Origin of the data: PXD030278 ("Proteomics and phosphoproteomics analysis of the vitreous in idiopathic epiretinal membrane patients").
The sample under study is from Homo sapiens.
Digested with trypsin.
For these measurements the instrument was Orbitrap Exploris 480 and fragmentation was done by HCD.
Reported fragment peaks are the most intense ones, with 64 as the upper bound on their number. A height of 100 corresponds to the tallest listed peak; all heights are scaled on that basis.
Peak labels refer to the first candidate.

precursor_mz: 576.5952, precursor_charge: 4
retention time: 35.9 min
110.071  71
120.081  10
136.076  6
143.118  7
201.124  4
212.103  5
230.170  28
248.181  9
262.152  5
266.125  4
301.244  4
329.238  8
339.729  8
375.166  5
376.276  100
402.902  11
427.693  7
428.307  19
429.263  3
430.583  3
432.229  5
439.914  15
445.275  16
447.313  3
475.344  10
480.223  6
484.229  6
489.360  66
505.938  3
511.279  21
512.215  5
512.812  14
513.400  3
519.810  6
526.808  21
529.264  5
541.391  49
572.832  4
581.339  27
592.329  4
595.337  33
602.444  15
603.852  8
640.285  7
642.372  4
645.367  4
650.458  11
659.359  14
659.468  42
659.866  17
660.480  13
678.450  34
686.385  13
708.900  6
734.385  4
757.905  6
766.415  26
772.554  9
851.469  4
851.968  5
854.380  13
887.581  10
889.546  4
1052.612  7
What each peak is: 376.276 = y1 +K[TMT6plex]; 489.360 = y2 +I; 602.444 = y3 +L; 659.468 = y4 +G; 772.554 = y5 +I; 887.581 = y6 +D; 329.238 = b1 +[TMT6plex]-V; 428.307 = b2 +V; 541.391 = b3 +L; 678.450 = b4 +H; 339.729 = b4^2; 889.546 = b6 +PN; 445.275 = b6^2; 1052.612 = b7 +Y; 526.808 = b7^2; 595.337 = b8^2 +H; 439.914 = b9^3 +Q; 708.900 = b10^2 +V; 766.415 = b11^2 +D; 511.279 = b11^3; 851.469 = b13^2 +IG; 757.905 = b11-NH3^2; 301.244 = a1; 513.400 = a3; 650.458 = a4; 212.103 = internal PN; 266.125 = internal HQ; 375.166 = internal PNY; 480.223 = internal HQVD; 640.285 = internal PNYHQ; 110.071 = immonium H; 136.076 = immonium Y; 230.170 = tag ion; 851.968 = b13^2+i
Likeliest peptide: [TMT6plex]-VVLHPNYHQVDIGLIK[TMT6plex] (confident, 99%)
Modified residues: a TMT 6/10/11-plex tag on the N-terminus and a TMT 6/10/11-plex tag on K16 | Formula: C102[13C]8H177N25[15N]2O26 | Error: -2.2 ppm | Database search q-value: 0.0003 | Protein: Haptoglobin-related protein (HPR, P00739) | Residues: 178-193 | Measured neutral mass: 2302.352 Da